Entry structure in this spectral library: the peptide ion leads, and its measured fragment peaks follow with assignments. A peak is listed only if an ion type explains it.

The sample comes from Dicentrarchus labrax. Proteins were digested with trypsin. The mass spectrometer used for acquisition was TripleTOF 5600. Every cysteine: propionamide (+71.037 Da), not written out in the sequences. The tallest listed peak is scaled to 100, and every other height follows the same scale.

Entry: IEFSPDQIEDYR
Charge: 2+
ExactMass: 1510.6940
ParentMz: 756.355
175.116/4 [y1] 215.141/15 [a2] 243.132/25 [b2] 321.153/4 [y2-NH3] 338.184/29 [y2] 390.205/17 [b3]
459.231/10 [b4-H2O] 477.232/11 [b4] 518.244/15 [y8²⁺] 582.252/15 [y4] 635.298/19 [y10²⁺] 747.354/4 [precursor-H2O²⁺]
806.368/4 [y6-NH3] 823.380/13 [y6] 938.424/15 [y7] 1035.474/100 [y8] 1122.510/58 [y9] 1174.506/6 [b10]
1269.580/67 [y10] 1398.617/15 [y11]
Chance of being right: 0.99

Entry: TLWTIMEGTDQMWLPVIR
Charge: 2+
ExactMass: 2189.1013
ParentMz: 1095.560
159.091/11 [W immonium] 175.117/6 [y1] 187.143/7 [a2] 215.138/7 [b2] 270.122/13 [int WT-H2O] 288.131/9 [int WT]
288.200/8 [y2] 383.204/10 [b3-H2O] 401.217/11 [b3] 467.288/6 [y4-NH3] 484.323/100 [y4] 502.262/16 [b4]
597.406/35 [y5] 728.375/7 [b6-H2O] 783.482/22 [y6] 857.415/9 [b7-H2O] 875.428/5 [b7] 914.517/15 [y7]
1042.581/26 [y8] 1157.600/16 [y9] 1258.640/19 [y10] 1297.663/7 [y11-H2O] 1315.681/51 [y11] 1407.621/5 [b12]
1426.710/8 [y12-H2O] 1444.725/35 [y12]
Chance of being right: 0.99

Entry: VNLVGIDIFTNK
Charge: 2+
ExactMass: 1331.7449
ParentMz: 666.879
129.102/5 [y1-H2O] 214.121/24 [b2] 327.202/44 [b3] 344.189/5 [y3-H2O] 345.177/7 [y3-NH3] 362.198/6 [y3]
426.265/12 [b4] 509.264/12 [y4] 622.356/7 [y5] 850.476/5 [y7] 907.486/100 [y8] 1006.556/35 [y9]
1119.653/16 [y10]
Chance of being right: 0.99

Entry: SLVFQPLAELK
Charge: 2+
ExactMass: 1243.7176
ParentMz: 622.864
173.128/11 [a2] 201.123/22 [b2] 247.145/9 [int VF] 260.195/10 [y2] 276.133/7 [int FQ] 300.190/19 [b3]
389.238/7 [y3] 390.732/6 [y7-H2O²⁺] 411.224/9 [int PLAE] 447.258/6 [b4] 460.280/10 [y4] 522.802/16 [y9²⁺]
575.322/8 [b5] 670.414/73 [y6] 781.438/19 [y7-NH3] 798.470/30 [y7] 945.546/100 [y8] 985.532/6 [b9]
1044.612/38 [y9]
Chance of being right: 0.99

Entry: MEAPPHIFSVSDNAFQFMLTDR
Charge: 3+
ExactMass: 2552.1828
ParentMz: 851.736
110.072/9 [H immonium] 120.082/10 [F immonium] 215.138/10 [int LT] 233.094/11 [a2] 261.087/13 [b2] 290.148/11 [y2]
332.122/14 [b3] 391.199/21 [y3] 504.284/33 [y4] 635.318/59 [y5] 748.847/30 [b14²⁺] 776.390/23 [b7]
782.386/88 [y6] 893.404/17 [y7-NH3] 910.445/79 [y7] 1010.475/11 [b9] 1040.486/17 [y8-NH3] 1057.508/100 [y8]
1109.554/16 [b10] 1128.534/19 [y9] 1147.067/18 [y20²⁺] 1196.596/17 [b11] 1242.610/10 [y10] 1496.676/25 [b14]
Chance of being right: 0.99